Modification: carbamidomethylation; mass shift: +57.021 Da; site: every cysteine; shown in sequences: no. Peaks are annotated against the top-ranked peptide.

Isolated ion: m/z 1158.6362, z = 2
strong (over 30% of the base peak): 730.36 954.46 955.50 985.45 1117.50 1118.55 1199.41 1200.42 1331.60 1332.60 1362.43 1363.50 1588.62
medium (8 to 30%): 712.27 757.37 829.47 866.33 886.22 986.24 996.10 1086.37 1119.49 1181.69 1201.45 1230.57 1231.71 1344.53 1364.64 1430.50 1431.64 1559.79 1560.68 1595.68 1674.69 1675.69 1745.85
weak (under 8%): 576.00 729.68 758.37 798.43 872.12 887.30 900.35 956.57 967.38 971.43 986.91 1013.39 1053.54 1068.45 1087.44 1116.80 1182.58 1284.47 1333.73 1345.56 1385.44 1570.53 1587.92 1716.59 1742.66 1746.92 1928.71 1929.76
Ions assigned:
954.46: y8
1117.50: y9
1230.57: y10
1331.60: y11
1559.79: y13
1674.69: y14
1745.85: y15
757.37: b7
886.22: b8
985.45: b9
1086.37: b10
1199.41: b11
730.36: b13^2
1587.92: b14
712.27: y6-17
967.38: b9-18
1068.45: b10-18
1181.69: b11-18
1344.53: b12-18
758.37: b7 iso1
887.30: b8 iso1
955.50: y8 iso1
1087.44: b10 iso1
1118.55: y9 iso1
1200.42: b11 iso1
1231.71: y10 iso1
1332.60: y11 iso1
1675.69: y14 iso1
1746.92: y15 iso1
Match: KLSELADEVTLYPQELVNVR, 99%
Chemical formula: C103H170N26O34
Precursor mass error: +8.9 ppm
Matched intensity: 62%
Cleavages seen: 10 of 19
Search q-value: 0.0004
Protein: Phosphoglucosamine mutase (glmM, A0A2T5INY0)
Protein positions: 361-380
Taxon: Trichococcus patagoniensis
Measured neutral mass: 2315.258 Da

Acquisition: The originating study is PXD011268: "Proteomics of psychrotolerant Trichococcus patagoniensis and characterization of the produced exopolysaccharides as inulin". Sample species: Trichococcus patagoniensis. Sample details: strain: DSM 18806T; material: cells; treatment: growth at 0 °C; extract: French press lysate, in-gel tryptic digest; fraction: gel slice b. Protease used: trypsin. These are CID spectra acquired on LTQ Orbitrap. MS2 resolution: low (0.5 m/z tolerance).